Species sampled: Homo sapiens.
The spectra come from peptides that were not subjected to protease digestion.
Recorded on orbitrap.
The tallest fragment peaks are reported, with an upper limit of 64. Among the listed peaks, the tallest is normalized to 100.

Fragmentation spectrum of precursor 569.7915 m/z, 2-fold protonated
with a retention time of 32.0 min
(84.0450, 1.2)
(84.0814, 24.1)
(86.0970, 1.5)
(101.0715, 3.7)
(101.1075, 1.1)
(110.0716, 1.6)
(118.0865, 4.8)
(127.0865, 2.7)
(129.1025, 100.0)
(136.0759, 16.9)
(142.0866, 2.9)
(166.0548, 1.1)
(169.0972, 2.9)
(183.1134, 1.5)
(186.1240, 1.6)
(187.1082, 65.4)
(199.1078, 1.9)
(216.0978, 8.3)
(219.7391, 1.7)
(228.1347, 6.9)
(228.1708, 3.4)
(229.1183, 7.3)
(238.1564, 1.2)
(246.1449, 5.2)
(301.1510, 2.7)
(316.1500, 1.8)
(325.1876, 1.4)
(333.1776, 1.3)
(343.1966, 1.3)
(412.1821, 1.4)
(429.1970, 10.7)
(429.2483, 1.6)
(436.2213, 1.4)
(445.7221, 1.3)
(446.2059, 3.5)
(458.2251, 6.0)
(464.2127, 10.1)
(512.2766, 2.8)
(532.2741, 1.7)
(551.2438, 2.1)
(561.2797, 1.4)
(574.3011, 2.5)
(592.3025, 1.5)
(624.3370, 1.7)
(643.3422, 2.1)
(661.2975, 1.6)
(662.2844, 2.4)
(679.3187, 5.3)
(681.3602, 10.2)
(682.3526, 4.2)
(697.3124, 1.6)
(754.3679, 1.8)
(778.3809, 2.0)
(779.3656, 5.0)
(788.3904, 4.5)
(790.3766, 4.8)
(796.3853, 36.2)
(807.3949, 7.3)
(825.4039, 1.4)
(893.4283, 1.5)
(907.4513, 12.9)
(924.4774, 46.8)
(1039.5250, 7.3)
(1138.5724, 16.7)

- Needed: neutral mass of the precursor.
  In daltons, 1137.568, from (m/z − 1.00728) × 2.

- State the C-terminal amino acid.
  Valine, V.

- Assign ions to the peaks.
  * 187.11 = a2+
* 924.48 = y8+
* 796.39 = y7+
* 84.08 = immonium K-NH3
* 136.08 = immonium Y
* 1138.57 = precursor+
* 907.45 = y8-NH3+
* 681.36 = y6+
* 464.21 = int(DGKY)
* 216.10 = int(SQ)
* 229.12 = y2-NH3+
* 228.13 = y2-H2O+
* 458.23 = b4+
* 246.14 = y2+
* 779.37 = y7-NH3+
* 118.09 = y1+
* 788.39 = b7-H2O+
* 101.07 = immonium Q
* 228.17 = int(VK)
* 512.28 = y9++
* 301.15 = int(KDG)
* 643.34 = b6+
* 778.38 = y7-H2O+
* 316.15 = y3-NH3+
* 624.34 = y5+
* 429.25 = int(KDGK)
* 186.12 = int(GK)
* 436.22 = int(GKYS)
* 325.19 = b3-H2O+
* 561.28 = precursor-NH3++
* 343.20 = b3+
* 333.18 = y3+
* 84.05 = immonium Q-NH3
* 101.11 = immonium K

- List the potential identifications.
  DVKDGKYSQV
Reliability: 99%

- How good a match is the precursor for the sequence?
  Theoretical m/z 569.7906; mass error +1.6 ppm.